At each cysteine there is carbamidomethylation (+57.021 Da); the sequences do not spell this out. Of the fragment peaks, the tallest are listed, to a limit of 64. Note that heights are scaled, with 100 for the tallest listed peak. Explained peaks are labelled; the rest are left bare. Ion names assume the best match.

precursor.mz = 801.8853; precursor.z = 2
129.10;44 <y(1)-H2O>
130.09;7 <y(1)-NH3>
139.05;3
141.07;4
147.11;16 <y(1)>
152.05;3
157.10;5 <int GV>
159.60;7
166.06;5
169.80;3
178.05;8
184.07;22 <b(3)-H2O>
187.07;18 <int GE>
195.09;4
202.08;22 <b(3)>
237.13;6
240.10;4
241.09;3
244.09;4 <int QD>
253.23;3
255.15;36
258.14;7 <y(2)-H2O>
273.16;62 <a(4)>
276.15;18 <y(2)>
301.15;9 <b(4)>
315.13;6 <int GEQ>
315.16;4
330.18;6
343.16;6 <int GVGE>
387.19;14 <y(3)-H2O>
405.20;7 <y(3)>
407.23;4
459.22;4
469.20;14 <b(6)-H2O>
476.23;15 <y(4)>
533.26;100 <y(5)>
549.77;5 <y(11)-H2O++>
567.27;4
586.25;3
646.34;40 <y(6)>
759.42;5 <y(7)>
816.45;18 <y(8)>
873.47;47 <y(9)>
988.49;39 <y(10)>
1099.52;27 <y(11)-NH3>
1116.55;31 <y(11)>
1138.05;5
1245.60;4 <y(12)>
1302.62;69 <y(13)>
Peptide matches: {"GSGVGEQDGGLIGAEEK": "99%"}
Modifications: none
Elemental formula: C65H107N19O28
Error: +1.7 ppm
Taxon: Homo sapiens
Precursor neutral mass: 1601.756 Da

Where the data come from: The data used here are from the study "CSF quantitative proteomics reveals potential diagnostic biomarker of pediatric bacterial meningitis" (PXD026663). The sample material stems from Homo sapiens. Recorded for this sample: material: cerebrospinal fluid. Proteolytic enzyme: trypsin. Measured on Q Exactive. Note that fragments of known charge are reported as if singly charged.